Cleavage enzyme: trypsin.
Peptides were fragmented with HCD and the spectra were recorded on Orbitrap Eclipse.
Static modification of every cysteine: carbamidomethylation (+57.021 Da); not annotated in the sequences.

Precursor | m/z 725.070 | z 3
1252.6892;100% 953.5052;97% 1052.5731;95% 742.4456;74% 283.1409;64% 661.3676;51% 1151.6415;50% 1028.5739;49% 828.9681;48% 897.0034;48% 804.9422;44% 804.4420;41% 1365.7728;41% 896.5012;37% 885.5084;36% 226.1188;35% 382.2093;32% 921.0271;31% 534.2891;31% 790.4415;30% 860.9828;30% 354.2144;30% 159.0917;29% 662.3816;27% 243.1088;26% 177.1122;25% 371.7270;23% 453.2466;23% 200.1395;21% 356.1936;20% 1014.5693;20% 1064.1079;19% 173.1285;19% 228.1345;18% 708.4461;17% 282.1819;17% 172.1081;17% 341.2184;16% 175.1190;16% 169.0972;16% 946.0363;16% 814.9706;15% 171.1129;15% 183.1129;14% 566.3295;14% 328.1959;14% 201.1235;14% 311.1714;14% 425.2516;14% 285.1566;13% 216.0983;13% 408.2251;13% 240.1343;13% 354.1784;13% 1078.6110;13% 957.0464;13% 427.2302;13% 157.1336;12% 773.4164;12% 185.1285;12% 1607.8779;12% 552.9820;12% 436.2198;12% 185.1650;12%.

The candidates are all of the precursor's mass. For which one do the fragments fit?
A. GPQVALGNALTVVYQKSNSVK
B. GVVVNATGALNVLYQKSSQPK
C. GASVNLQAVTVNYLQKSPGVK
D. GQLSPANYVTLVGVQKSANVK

Final answer: A, GPQVALGNALTVVYQKSNSVK. Looking at matched b and y ions, we get 17 for A, 0 for B, 1 for C and 0 for D.

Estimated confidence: confident
Peak labels:
internal-AL-CO	157.1336
internal-VA	171.1129
internal-TV-CO	173.1285
internal-TV-H2O	183.1129
internal-AL	185.1285
internal-QV-CO	200.1395
internal-TV	201.1235
internal-PQ	226.1188
internal-QV	228.1345
internal-GNA	243.1088
b3	283.1409
internal-LGN	285.1566
internal-VALG	341.2184
a4	354.2144
internal-ALGN	356.1936
b4	382.2093
a5	425.2516
b5-NH3	436.2198
b5	453.2466
y5	534.2891
b6	566.3295
y6	662.3816
y7-NH3	773.4164
y7	790.4415
y15(2+)	804.4420
y15(2+)+i	804.9422
y16(2+)	860.9828
y17(2+)	896.5012
y17(2+)+i	897.0034
y18(2+)	946.0363
y8	953.5052
y9	1052.5731
y10	1151.6415
y11	1252.6892
y12	1365.7728
y15	1607.8779